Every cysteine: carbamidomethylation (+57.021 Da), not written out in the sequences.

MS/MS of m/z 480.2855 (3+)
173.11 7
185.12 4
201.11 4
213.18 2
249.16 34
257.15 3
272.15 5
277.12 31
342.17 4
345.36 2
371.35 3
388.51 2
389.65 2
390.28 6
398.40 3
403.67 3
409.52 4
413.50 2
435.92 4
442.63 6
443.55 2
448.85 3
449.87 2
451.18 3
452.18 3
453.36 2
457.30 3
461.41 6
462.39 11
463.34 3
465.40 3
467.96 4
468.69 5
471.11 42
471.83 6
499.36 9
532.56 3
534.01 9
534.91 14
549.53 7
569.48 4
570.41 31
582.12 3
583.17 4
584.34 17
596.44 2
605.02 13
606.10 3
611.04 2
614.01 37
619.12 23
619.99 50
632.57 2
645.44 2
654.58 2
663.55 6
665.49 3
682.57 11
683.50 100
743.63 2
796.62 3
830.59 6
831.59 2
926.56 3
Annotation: y10(2+) at 614.01; b10(2+) at 584.34; y10-H2O(2+) at 605.02; y9(2+) at 549.53; y11(2+) at 663.55; y2 at 272.15; b3 at 342.17; y7(2+) at 435.92; a2 at 185.12; b8 at 926.56; b2 at 213.18
Best candidate: LVENIKNDLKPR
Assignment confidence: 95%
Modifications: none | Precursor mass error: +3.0 ppm | Intensity explained: 17% | Bond coverage: 6 of 11 | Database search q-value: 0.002 | Protein: Dihydroxy-acid dehydratase (ilvD, A6QIQ0) | Protein positions: 238-249 | Organism: Staphylococcus aureus | Precursor neutral mass: 1437.835 Da | Order not shown by the fragments: N4-I5, K6-D8, L9-K10, P11-R12

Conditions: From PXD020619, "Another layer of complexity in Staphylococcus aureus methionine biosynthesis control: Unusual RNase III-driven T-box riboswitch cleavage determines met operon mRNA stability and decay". Sample origin: Staphylococcus aureus subsp. aureus str. Newman. Proteolysis was carried out with trypsin. Method used for fragmentation: CID. Fragment masses are of low resolution, good to about 0.5 m/z.